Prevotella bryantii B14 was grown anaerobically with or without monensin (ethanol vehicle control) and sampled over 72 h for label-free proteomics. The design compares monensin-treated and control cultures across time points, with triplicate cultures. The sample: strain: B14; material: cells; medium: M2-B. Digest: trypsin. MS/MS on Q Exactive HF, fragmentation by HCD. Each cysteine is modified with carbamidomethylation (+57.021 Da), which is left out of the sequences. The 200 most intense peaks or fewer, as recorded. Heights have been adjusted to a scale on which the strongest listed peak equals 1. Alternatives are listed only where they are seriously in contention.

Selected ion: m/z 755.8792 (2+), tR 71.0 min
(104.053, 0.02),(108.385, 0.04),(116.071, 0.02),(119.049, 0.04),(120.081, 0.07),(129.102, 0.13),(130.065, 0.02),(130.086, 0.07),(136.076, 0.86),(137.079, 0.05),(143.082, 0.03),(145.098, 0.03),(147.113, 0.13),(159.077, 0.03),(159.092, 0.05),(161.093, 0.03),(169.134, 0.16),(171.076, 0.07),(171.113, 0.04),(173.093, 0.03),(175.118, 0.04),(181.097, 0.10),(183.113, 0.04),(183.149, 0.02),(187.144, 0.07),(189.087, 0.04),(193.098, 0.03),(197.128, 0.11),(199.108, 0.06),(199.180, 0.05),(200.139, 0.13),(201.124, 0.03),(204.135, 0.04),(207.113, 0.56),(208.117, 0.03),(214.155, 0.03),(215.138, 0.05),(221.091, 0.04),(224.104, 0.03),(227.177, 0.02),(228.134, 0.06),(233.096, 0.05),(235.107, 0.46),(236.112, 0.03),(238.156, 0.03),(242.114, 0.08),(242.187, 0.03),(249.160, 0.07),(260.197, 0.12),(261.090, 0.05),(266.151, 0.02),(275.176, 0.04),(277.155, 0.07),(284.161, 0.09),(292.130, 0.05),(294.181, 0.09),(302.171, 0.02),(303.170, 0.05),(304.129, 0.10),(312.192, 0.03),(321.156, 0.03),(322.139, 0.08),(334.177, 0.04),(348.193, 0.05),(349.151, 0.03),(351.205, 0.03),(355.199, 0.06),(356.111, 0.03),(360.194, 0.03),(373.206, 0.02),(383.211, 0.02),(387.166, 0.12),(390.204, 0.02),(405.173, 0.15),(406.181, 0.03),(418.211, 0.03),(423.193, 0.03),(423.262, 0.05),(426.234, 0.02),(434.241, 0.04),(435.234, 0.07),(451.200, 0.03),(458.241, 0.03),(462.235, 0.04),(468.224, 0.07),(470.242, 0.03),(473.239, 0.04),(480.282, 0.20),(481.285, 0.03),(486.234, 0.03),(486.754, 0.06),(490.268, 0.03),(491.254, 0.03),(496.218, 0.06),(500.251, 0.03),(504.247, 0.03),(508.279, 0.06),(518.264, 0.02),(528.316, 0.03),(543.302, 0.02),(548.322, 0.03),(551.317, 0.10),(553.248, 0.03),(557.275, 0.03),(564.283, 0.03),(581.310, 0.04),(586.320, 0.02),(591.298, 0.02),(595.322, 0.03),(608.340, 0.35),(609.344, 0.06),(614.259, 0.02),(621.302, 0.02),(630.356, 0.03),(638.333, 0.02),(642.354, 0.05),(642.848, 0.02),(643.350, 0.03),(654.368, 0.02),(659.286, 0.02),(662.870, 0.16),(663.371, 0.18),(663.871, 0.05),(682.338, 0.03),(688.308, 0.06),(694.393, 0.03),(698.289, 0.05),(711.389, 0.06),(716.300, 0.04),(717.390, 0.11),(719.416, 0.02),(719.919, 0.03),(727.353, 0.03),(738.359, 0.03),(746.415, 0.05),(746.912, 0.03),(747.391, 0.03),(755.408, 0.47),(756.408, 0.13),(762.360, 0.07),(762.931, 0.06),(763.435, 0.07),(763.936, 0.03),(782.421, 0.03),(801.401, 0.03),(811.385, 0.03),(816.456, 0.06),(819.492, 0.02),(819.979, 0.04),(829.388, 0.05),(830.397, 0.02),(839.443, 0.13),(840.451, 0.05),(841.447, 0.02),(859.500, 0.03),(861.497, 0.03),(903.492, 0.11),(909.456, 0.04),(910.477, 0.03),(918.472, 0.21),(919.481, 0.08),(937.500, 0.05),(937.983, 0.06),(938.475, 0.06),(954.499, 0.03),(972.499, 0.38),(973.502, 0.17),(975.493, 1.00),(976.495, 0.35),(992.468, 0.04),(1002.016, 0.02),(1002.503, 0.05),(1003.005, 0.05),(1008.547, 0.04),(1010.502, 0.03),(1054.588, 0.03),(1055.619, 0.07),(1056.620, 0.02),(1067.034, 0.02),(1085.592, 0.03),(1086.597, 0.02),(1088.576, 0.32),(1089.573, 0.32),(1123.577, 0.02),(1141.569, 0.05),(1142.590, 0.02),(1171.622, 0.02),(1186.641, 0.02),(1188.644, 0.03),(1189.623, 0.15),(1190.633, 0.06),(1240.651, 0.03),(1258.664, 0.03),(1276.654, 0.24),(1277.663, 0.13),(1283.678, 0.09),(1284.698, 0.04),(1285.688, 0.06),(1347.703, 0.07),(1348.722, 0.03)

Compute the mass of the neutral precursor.
M = (m/z − 1.00728) × 2 = 1509.744 Da.

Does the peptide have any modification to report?
None to report.

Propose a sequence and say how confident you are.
{"YASTLGYFGAGYLK": "secure, 99%"}

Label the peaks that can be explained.
120.081 imm F, 129.102 y(1)-H2O, 130.086 y(1)-NH3, 136.076 imm Y, 137.079 imm Y M+1, 147.113 y(1), 159.077 int. AS, 161.093 int. ST-CO, 171.076 int. ST-H2O, 171.113 int. LG, 187.144 int. TL-CO, 189.087 int. ST, 193.098 int. GY-CO, 197.128 int. TL-H2O, 207.113 a(2), 208.117 a(2) M+1, 215.138 int. TL, 221.091 int. GY, 235.107 b(2), 236.112 b(2) M+1, 242.187 y(2)-H2O, 249.160 int. YL-CO, 260.197 y(2), 277.155 int. YL, 284.161 int. STL-H2O, 292.130 int. AGY, 302.171 int. STL, 304.129 b(3)-H2O, 322.139 b(3), 334.177 int. LGY, 349.151 int. GAGY, 373.206 int. ASTL, 405.173 b(4)-H2O, 406.181 b(4)-H2O M+1, 423.262 y(3), 480.282 y(4), 481.285 y(4) M+1, 518.264 b(5)-H2O, 551.317 y(5), 595.322 y(11)²⁺, 608.340 y(6), 609.344 y(6) M+1, 918.472 y(8), 919.481 y(8) M+1, 975.493 y(9), 976.495 y(9) M+1, 1088.576 y(10), 1171.622 y(11)-H2O, 1189.623 y(11), 1190.633 y(11) M+1, 1276.654 y(12), 1277.663 y(12) M+1, 1347.703 y(13)
Looks chimeric with: ILPVWSVSANANLK [z=2] - 227.177 b(2), 630.356 y(6), 717.390 y(7), 816.456 y(8), 903.492 y(9), 1089.573 y(10), 1188.644 y(11), 1285.688 y(12)